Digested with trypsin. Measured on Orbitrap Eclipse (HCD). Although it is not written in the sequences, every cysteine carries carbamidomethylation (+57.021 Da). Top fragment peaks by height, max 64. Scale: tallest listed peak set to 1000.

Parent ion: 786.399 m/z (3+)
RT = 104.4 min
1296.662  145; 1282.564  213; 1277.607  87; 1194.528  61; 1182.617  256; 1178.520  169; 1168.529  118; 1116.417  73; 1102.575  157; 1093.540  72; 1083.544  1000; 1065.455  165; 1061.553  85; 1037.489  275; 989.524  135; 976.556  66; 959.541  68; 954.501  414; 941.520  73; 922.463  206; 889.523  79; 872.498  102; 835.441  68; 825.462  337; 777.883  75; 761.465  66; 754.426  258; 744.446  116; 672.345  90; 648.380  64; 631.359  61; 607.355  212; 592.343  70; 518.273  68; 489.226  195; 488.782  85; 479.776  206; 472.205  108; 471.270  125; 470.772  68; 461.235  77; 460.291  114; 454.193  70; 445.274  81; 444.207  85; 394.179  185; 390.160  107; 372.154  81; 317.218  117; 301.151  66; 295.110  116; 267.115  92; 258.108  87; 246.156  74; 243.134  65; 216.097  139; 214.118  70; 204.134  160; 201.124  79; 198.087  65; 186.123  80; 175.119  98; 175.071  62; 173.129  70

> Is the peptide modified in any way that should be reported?
No, none to report.

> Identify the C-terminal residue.
Lysine [K].

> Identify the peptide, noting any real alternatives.
QGVLHLLQSVNMDSDQFQLGK (99%)

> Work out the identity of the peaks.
[(204.134, "y2"), (317.218, "y3"), (445.274, "y4"), (592.343, "y5"), (922.463, "y8"), (1037.489, "y9"), (1168.529, "y10"), (1282.564, "y11"), (648.380, "b6"), (761.465, "b7"), (889.523, "b8"), (976.556, "b9"), (488.782, "b9^2"), (186.123, "y2-H2O"), (518.273, "b5-NH3"), (631.359, "b6-NH3"), (744.446, "b7-NH3"), (872.498, "b8-NH3"), (479.776, "b9-H2O^2"), (301.151, "int(SVN)")]
Another precursor seems to contribute: SSTNVEEAFFTLAR (2+, m/z 786.39): b2 175.071, y1 175.119, y2 246.156, b4 390.160, b5 489.226, y5 607.355, y6 754.426, y7 825.462, y8 954.501, y9 1083.544, y10 1182.617, y11 1296.662